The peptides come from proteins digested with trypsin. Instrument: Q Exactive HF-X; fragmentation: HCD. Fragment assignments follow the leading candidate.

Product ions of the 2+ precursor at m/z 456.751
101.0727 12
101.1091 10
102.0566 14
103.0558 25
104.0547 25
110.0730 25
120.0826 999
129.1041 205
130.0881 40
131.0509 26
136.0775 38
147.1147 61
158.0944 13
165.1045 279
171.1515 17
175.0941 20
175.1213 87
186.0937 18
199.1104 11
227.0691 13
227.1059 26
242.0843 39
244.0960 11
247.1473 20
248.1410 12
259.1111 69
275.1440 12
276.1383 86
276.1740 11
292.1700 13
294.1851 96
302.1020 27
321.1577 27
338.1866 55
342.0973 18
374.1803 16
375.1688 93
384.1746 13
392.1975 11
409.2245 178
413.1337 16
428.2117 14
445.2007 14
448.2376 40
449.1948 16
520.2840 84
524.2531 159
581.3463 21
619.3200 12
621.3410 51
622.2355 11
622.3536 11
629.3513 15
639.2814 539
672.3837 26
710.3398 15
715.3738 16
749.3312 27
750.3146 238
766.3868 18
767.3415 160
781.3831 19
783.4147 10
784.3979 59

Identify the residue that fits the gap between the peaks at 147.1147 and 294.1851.
The gap comes to 147.0704. The residue that fits is phenylalanine (F), residue mass 147.0684.

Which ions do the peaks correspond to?
y1 +K at 147.1147 | y2 +F at 294.1851 | y4 +PE at 520.2840 | y6 +YT at 784.3979 | b2 +KY at 292.1700 | b5 +TPE at 619.3200 | b6 +F at 766.3868 | y1-H2O at 129.1041 | y1-NH3 at 130.0881 | y2-H2O at 276.1740 | b2-NH3 at 275.1440 | a1 at 101.1091 | prec-NH3^2 at 448.2376 | imm(E) at 102.0566 | imm(F) at 120.0826 | imm(Y) at 136.0775

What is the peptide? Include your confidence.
{"KYTPEFK": "99%"}
Another precursor seems to contribute: FQDDAYR [z=2] - y1 at 175.1213 | b2 at 276.1383 | y2 at 338.1866 | y3 at 409.2245 | y4 at 524.2531 | y5 at 639.2814 | y6 at 767.3415